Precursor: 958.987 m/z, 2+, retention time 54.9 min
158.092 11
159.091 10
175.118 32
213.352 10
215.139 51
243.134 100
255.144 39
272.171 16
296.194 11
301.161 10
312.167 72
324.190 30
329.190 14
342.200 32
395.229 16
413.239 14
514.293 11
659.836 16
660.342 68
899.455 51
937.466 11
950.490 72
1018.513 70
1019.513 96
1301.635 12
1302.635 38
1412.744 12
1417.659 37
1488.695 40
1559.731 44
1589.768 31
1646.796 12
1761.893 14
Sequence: ELVAADSGRPTTFGWGPR
How sure: 0.90
Modified residues: none
Intensity explained: 54%
Bonds covered: 8 of 17
Order not shown by the fragments: E1-L2, A5-D6, S7-R9, P10-W15
Fragment ions: {"y1-NH3": 158.092, "Imm-W": 159.091, "y1": 175.118, "a2": 215.139, "b2": 243.134, "y2-NH3": 255.144, "y2": 272.171, "internal SGR": 301.161, "y3-NH3": 312.167, "b3-H2O": 324.190, "y3": 329.190, "b3": 342.200, "b4-H2O": 395.229, "b4": 413.239, "y12 2+": 659.836, "b9": 899.455, "y9": 1018.513, "y12-NH3": 1301.635}

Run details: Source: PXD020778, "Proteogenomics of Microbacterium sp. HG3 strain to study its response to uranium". The analysed material came from Microbacterium sp. Sample conditions: strain: HG3. Protein digestion was performed with trypsin. The measurements were made on Q Exactive HF.